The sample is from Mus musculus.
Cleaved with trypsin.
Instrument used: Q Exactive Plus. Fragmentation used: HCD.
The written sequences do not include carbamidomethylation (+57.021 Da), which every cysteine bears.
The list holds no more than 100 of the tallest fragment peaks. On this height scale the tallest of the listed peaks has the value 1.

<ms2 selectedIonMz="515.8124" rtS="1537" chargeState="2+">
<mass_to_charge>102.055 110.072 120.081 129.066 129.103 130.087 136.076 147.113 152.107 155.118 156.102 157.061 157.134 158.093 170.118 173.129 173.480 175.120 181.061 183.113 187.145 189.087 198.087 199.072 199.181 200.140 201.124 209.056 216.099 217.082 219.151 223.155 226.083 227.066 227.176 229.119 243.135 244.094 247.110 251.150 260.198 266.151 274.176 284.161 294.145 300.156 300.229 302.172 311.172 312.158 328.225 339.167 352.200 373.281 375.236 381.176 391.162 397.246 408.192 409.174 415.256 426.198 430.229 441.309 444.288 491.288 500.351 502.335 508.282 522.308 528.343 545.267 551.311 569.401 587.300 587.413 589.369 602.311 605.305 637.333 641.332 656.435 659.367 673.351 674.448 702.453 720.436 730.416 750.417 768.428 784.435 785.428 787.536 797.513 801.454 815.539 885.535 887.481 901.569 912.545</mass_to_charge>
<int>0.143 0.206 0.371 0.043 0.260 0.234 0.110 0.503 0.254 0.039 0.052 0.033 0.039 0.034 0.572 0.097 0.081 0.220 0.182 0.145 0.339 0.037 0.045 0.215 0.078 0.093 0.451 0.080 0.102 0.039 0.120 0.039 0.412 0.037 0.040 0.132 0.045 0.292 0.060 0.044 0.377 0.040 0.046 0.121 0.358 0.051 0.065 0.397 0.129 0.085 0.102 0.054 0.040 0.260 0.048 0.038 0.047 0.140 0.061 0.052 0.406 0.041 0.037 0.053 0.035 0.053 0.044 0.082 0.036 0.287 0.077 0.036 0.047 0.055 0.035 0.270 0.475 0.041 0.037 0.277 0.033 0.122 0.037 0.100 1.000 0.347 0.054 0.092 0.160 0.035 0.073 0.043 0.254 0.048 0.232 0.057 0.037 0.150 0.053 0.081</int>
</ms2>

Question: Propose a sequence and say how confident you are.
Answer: ENISK(hib)LLK
Reliability: 90%

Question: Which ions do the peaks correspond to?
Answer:
- y(1), 147.113
- y(2), 260.198
- y(3), 373.281
- y(4), 587.413
- y(5), 674.448
- y(6), 787.536
- y(7), 901.569
- b(2), 244.094
- y(1)-H2O, 129.103
- y(1)-NH3, 130.087
- y(4)-H2O, 569.401
- y(5)-H2O, 656.435
- b(2)-H2O, 226.083
- b(2)-NH3, 227.066
- b(3)-H2O, 339.167
- b(4)-H2O, 426.198
- a(1), 102.055
- a(2), 216.099
- int ISK(hib)-H2O, 397.246
- int ISK(hib), 415.256
- int K(hib)LL, 441.309
- int ISK(hib)L, 528.343

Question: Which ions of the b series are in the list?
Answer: b2.

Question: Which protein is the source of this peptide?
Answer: Enhancer of mRNA-decapping protein 4 (Edc4, Q3UJB9), residues 1088 to 1095.